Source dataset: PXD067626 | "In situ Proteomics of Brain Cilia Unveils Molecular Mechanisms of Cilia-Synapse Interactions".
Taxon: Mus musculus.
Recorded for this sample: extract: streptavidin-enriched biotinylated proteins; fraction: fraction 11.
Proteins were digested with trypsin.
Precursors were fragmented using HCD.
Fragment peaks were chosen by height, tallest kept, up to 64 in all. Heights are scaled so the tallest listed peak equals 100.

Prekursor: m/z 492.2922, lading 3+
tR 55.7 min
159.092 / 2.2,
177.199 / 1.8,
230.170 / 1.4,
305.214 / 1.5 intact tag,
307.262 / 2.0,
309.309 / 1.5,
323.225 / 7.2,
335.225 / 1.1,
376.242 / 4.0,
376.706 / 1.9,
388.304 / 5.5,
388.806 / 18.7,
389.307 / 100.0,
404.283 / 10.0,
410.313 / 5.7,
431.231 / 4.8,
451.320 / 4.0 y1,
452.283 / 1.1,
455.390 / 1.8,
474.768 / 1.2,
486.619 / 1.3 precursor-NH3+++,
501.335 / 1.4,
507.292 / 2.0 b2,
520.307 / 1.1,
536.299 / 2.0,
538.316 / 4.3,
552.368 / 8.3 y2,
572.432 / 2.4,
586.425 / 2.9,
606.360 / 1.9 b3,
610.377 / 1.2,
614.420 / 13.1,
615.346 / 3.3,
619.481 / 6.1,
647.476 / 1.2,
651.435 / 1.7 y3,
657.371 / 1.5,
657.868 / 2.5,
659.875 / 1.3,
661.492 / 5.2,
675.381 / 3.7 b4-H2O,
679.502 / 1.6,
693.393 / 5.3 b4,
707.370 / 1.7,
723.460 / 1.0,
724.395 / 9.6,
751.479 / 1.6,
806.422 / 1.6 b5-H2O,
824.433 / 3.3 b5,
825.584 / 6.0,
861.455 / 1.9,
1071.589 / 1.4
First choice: [+304.2071]-AMVSMVTK[+304.2071], probability 90%
Chemical formula: C52[13C]14H117N11[15N]4O17S2; Error: +0.2 ppm; Intensity explained: 12%; Bonds covered: 6 of 7; Species: Mus musculus; Observed mass: 1473.855 Da; Stretches of unproven order: A1-M2